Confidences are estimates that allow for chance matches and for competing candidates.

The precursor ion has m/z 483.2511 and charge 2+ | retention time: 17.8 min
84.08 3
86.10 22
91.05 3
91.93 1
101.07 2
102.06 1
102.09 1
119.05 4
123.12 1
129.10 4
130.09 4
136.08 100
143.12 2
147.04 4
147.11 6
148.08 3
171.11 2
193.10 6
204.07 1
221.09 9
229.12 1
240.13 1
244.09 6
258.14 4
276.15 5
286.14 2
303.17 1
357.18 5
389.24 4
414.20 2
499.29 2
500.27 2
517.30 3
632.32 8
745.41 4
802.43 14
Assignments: imm. K-NH3 84.08, imm. L/I 86.10, imm. Q 101.07, imm. E 102.06, y1-H2O+ 129.10, y1-NH3+ 130.09, imm. Y 136.08, GL-CO internal 143.12, y1+ 147.11, GL internal 171.11, a2+ 193.10, b2+ 221.09, LD internal 229.12, DQ internal 244.09, y2-H2O+ 258.14, y2+ 276.15, GLD internal 286.14, LDQ internal 357.18, y3+ 389.24, GLDQ internal 414.20, y4-H2O+ 499.29, y4-NH3+ 500.27, y4+ 517.30, y5+ 632.32, y6+ 745.41, y7+ 802.43
Rank 1: YGLDQLEK
Match confidence: 99%
Other contenders: none close
PTMs: none
Elemental formula: C43H68N10O15
Monoisotopic mass: 964.4866 Da
Error: +1.1 ppm
Share of listed intensity explained: 92%
Bond coverage: 7 of 7
Protein match: Aminotransferase (COPRO5265_1194, B5Y9Q5)
Location: 377-384
Stretches of unproven order: none

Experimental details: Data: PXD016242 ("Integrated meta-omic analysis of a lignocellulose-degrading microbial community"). Sample conditions: organism: SEM1b microbial consortium (Ruminiclostridium thermocellum, Coprothermobacter proteolyticus, Methanothermobacter thermautotrophicus and others); material: cells from culture; medium: spruce cellulose medium; time: 13 h. The protease used was trypsin. The instrument in this experiment was Q Exactive; ions were fragmented by HCD.